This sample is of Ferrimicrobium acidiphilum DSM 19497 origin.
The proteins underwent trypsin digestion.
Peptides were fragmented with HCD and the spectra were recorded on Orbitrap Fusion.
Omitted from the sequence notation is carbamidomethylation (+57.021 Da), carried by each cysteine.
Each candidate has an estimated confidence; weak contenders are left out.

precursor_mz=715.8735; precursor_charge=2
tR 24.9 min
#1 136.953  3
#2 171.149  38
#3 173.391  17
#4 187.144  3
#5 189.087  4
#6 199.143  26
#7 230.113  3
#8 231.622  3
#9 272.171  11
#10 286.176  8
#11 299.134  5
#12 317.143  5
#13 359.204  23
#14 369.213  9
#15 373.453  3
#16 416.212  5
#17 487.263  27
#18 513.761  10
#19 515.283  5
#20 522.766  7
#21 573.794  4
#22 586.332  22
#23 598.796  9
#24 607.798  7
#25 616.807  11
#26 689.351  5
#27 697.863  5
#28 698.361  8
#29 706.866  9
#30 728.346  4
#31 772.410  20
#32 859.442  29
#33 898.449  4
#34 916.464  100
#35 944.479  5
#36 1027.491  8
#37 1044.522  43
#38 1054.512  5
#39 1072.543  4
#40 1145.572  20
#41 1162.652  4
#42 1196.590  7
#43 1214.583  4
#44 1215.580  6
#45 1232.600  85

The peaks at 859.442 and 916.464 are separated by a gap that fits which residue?
A residue mass of 57.021, that of glycine (G), matches the observed gap of 57.022.

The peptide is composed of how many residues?
Its length is 13 residues.

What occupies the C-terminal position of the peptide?
Residue: arginine (R).

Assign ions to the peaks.
a2 at 171.149; internal ST at 189.087; b2 at 199.143; internal TQ at 230.113; y2 at 272.171; b3 at 286.176; internal STQ-H2O at 299.134; internal STQ at 317.143; y3 at 359.204; b4-H2O at 369.213; internal VSTQ at 416.212; y4 at 487.263; y9-H2O²⁺ at 513.761; b5 at 515.283; y9²⁺ at 522.766; y5 at 586.332; y11-H2O²⁺ at 607.798; y11²⁺ at 616.807; precursor-H2O²⁺ at 706.866; y6 at 772.410; y7 at 859.442; y8-H2O at 898.449; y8 at 916.464; b9 at 944.479; y9-NH3 at 1027.491; y9 at 1044.522; b10 at 1072.543; y10 at 1145.572; y11-H2O at 1214.583; y11-NH3 at 1215.580; y11 at 1232.600

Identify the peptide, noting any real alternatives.
1) VVSTQGSWVQSPR (prob. 99%)

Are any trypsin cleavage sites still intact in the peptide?
No missed sites.